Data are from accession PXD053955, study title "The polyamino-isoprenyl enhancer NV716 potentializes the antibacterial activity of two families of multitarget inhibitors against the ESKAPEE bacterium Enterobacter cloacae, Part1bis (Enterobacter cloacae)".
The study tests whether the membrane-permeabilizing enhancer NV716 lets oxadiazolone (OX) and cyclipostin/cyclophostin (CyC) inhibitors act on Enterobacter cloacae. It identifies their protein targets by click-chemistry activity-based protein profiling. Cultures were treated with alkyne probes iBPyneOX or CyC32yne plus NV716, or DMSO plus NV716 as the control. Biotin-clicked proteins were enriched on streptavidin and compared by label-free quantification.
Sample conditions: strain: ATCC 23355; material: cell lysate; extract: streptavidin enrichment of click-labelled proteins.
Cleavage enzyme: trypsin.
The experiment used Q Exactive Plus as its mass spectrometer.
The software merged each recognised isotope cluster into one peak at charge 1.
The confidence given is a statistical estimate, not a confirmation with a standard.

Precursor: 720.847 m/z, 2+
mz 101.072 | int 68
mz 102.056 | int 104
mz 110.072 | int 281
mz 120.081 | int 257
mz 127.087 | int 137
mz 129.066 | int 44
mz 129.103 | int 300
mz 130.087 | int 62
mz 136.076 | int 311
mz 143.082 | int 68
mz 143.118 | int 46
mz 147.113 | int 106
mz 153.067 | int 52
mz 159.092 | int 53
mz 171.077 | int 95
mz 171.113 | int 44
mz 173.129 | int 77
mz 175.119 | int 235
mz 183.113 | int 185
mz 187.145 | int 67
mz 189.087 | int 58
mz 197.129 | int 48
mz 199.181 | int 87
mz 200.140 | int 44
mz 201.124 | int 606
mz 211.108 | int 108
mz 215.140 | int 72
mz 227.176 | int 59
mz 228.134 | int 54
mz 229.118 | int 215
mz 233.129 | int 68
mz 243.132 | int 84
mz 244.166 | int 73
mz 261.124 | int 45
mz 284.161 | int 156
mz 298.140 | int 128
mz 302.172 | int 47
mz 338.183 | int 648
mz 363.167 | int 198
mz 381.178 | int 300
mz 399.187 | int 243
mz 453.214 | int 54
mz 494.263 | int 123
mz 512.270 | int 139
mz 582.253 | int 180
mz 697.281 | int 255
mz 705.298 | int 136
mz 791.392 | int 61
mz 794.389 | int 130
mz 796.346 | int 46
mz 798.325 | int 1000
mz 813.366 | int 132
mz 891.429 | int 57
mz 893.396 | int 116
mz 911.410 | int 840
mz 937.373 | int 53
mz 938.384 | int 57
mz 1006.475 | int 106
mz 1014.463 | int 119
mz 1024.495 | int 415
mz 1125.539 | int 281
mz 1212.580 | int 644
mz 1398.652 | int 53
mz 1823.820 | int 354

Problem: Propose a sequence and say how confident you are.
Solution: EVSTLLTDEDYR
Posterior probability: 99%

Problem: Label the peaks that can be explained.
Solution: 175.119 [y1], 338.183 [y2], 453.214 [y3], 582.253 [y4], 697.281 [y5], 798.325 [y6], 911.410 [y7], 1024.495 [y8], 1125.539 [y9], 1212.580 [y10], 229.118 [b2], 893.396 [y7-H2O], 1006.475 [y8-H2O], 211.108 [b2-H2O], 298.140 [b3-H2O], 399.187 [b4-H2O], 512.270 [b5-H2O], 102.056 [a1], 201.124 [a2], 171.077 [ST-H2O internal], 187.145 [TL-CO internal], 189.087 [ST internal], 197.129 [TL-H2O internal], 199.181 [LL-CO internal], 215.140 [TL internal], 227.176 [LL internal], 284.161 [STL-H2O internal], 302.172 [STL internal], 136.076 [imm Y]